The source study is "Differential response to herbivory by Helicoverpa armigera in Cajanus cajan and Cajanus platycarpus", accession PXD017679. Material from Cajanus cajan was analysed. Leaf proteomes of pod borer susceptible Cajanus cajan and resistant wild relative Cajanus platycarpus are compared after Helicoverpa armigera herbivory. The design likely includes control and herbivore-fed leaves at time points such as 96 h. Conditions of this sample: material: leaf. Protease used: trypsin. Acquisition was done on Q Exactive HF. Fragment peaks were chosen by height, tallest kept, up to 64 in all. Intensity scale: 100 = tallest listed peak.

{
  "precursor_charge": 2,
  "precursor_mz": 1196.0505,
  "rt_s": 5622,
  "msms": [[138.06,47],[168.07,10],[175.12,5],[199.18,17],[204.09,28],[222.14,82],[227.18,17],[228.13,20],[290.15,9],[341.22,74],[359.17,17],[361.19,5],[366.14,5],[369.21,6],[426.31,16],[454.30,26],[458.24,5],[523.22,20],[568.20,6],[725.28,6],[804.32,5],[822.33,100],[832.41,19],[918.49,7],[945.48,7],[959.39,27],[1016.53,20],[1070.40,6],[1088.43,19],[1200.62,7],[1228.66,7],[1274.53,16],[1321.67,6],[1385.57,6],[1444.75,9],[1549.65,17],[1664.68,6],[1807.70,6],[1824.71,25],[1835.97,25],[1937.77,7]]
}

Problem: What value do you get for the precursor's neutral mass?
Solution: 2390.086 Da, obtained as 2 × (m/z − 1.00728).

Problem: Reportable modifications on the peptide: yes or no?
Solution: Yes, modified as follows: carbamidomethylation on C6 and carbamidomethylation on C18.

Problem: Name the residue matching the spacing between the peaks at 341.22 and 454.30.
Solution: That is a gap of 113.08, so it matches leucine or isoleucine (L/I) (residue mass 113.08).

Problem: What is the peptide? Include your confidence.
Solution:
  LLNLLC(+57.02)DFQSVEHPSDSC(+57.02)EK (0.99)

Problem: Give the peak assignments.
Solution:
523.22,y4
725.28,y6 +SD
822.33,y7 +P
959.39,y8 +H
1088.43,y9 +E
1274.53,y11 +SV
1549.65,y13 +FQ
1664.68,y14 +D
1824.71,y15 +C(+57.02)
227.18,b2 +LL
341.22,b3 +N
454.30,b4 +L
804.32,y7-H2O
1385.57,y12-NH3
1807.70,y15-NH3
199.18,a2
426.31,a4
228.13,int LN

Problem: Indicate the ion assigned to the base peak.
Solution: The peak at m/z 822.33 is y7: the last 7 residues (PSDSCEK), charge 1+.

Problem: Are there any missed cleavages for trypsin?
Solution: None present.